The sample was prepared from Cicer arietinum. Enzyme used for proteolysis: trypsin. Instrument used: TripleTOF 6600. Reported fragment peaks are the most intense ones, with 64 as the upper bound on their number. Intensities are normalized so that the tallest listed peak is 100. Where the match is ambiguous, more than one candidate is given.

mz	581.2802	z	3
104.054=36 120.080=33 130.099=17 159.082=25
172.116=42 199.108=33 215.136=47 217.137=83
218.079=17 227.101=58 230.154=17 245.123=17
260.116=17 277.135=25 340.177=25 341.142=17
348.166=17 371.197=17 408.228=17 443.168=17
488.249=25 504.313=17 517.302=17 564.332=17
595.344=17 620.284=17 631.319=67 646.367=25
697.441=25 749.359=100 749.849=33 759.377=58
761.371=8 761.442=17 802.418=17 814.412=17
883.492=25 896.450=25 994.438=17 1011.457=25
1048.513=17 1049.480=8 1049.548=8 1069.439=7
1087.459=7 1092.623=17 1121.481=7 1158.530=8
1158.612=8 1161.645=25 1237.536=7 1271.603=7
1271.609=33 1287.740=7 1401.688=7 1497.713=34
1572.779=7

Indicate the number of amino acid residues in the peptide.
It has 14 residues.

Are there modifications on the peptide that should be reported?
No modification to report.

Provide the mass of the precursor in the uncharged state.
From (m/z − 1.00728) × 3 we get 1740.819 Da.

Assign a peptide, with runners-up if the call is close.
MLPELFDHQDQNVR
Confidence in the match: 99%

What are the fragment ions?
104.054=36 [immonium M] 120.080=33 [immonium F] 130.099=17 [?] 159.082=25 [?]
172.116=42 [?] 199.108=33 [?] 215.136=47 [?] 217.137=83 [a2]
218.079=17 [?] 227.101=58 [?] 230.154=17 [?] 245.123=17 [?]
260.116=17 [?] 277.135=25 [?] 340.177=25 [?] 341.142=17 [?]
348.166=17 [?] 371.197=17 [?] 408.228=17 [?] 443.168=17 [?]
488.249=25 [?] 504.313=17 [?] 517.302=17 [?] 564.332=17 [?]
595.344=17 [?] 620.284=17 [?] 631.319=67 [y5] 646.367=25 [?]
697.441=25 [?] 749.359=100 [y12^2+] 749.849=33 [?] 759.377=58 [y6]
761.371=8 [?] 761.442=17 [?] 802.418=17 [?] 814.412=17 [?]
883.492=25 [?] 896.450=25 [?] 994.438=17 [y8-17] 1011.457=25 [y8]
1048.513=17 [?] 1049.480=8 [?] 1049.548=8 [?] 1069.439=7 [?]
1087.459=7 [?] 1092.623=17 [?] 1121.481=7 [?] 1158.530=8 [y9]
1158.612=8 [?] 1161.645=25 [?] 1237.536=7 [?] 1271.603=7 [?]
1271.609=33 [y10] 1287.740=7 [?] 1401.688=7 [?] 1497.713=34 [y12]
1572.779=7 [?]

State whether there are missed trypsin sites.
No.

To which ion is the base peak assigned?
m/z 749.359: y12^2+, the last 12 residues (PELFDHQDQNVR), charge 2+.

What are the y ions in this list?
y5, y6, y8, y9, y10 and y12.